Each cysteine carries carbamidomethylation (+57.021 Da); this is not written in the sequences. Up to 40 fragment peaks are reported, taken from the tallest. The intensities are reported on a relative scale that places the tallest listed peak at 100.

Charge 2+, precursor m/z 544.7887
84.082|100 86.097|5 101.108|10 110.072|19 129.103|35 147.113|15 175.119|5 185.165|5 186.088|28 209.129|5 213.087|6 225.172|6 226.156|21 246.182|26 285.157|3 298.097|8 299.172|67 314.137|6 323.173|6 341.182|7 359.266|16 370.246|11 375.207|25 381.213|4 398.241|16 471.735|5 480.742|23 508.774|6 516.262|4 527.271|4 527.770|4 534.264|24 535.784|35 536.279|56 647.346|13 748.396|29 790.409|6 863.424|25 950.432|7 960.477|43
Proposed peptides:
1. KPDTLGSNTR, almost certain
Formula: C44H77N15O17
Theoretical neutral mass: 1087.5622 Da
Precursor error: +0.6 ppm
Explained intensity: 57%
Bond coverage: 6 of 9
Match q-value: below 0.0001
Observed mass: 1087.563 Da
Order taken from the database: G6-T9
Peak labels:
175.119  y1
534.264  y5
647.346  y6
748.396  y7
863.424  y8
960.477  y9
480.742  y9 2+
226.156  b2
341.182  b3
471.735  y9-H2O 2+
209.129  b2-NH3
323.173  b3-H2O
101.108  a1
535.784  prec-H2O 2+
536.279  prec-NH3 2+
213.087  int PD
314.137  int PDT
84.082  immonium K-NH3
86.097  immonium L/I

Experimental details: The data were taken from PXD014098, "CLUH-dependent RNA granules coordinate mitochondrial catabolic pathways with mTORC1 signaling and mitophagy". Source species: Mus musculus. Proteins extracted in 4% SDS, acetone precipitated, reduced/alkylated, LysC/trypsin digested, SDB-RPS StageTip desalted; Easy nLC 1000 with 50 cm C18 column, 240 min gradient, Q Exactive Plus DDA top10 HCD; MaxQuant LFQ. Recorded for this sample: material: primary hepatocytes; genotype: liver-specific Cluh knockout. Digest: trypsin. The spectra were recorded with HCD fragmentation.